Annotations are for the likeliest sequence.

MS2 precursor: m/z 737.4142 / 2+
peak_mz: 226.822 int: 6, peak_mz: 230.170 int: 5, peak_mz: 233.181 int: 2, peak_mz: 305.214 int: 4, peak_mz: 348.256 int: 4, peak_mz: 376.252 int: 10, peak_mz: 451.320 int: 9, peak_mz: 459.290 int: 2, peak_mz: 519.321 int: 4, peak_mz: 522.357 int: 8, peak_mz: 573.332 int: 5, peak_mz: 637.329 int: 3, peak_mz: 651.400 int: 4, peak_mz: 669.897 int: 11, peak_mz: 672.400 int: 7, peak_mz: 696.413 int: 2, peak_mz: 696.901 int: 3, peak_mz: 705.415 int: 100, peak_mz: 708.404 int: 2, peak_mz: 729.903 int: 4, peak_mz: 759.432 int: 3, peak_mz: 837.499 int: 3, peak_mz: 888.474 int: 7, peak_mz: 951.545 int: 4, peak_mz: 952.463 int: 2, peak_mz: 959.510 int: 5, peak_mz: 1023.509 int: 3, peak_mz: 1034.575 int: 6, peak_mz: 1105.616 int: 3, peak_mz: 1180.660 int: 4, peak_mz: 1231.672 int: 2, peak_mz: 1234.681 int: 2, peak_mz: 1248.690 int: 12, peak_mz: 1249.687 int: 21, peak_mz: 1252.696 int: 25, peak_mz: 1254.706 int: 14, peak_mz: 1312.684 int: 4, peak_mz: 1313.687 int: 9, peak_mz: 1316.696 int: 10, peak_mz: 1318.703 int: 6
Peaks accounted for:
451.320: y1+ +K[TMTpro]
522.357: y2+ +A
651.400: y3+ +E
837.499: y5+ +VS
951.545: y6+ +N
376.252: b1+ +[TMTpro]-A
637.329: b3+ +M[Oxidation]N
1023.509: b7+
1034.575: y7-CH4SO+
459.290: b2-CH4SO+
573.332: b3-CH4SO+
672.400: b4-CH4SO+
759.432: b5-CH4SO+
888.474: b6-CH4SO+
959.510: b7-CH4SO+
348.256: a1+
705.415: precursor-CH4SO++
305.214: intact tag
Peptide: [TMTpro]-AM[Oxidation]NVSEAK[TMTpro]
Confidence in the match: good, 90%
Close rivals: -
Theoretical neutral mass: 1472.8154 Da; Matched intensity: 55%; Cleavages seen: 6 of 7; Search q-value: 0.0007; From protein: Putative RNA-binding protein (rbpA, Q6MN64); Residues: 73-80; Neutral mass: 1472.814 Da; Residues whose order the peaks leave open: V4-S5

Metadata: The proteins underwent trypsin digestion. MS/MS acquired on Orbitrap Fusion Lumos.